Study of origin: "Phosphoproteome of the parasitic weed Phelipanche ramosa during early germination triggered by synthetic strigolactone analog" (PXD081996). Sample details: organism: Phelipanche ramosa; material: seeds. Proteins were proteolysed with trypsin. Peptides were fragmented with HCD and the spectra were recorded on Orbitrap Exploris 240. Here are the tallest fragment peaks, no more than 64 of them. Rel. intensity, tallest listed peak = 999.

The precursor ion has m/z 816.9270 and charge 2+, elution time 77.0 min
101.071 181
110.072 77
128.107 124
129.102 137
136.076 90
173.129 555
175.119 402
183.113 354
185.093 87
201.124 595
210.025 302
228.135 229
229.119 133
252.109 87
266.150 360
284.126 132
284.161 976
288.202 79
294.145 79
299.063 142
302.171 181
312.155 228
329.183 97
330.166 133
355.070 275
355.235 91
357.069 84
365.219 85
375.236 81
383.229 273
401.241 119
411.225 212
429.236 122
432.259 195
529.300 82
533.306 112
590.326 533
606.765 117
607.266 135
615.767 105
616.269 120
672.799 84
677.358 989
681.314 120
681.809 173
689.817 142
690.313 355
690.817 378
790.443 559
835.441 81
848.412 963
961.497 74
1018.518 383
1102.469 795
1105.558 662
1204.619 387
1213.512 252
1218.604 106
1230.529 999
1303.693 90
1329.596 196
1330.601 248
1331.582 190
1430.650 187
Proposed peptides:
1) EVTVVSGLPASTSTER (confidence 50%)
2) EVTVVSGIPASTSTER (confidence 50%)
Assignments under the best match: 848.412 [y8]; 1105.558 [y11]; 201.124 [a2]; 175.119 [y1]; 1204.619 [y12]; 1018.518 [y10]; 312.155 [b3-H2O]; 411.225 [b4-H2O]; 302.171 [a3]; 229.119 [b2]; 330.166 [b3]; 429.236 [b4]; 401.241 [a4]; 1303.693 [y13]; 961.497 [y9]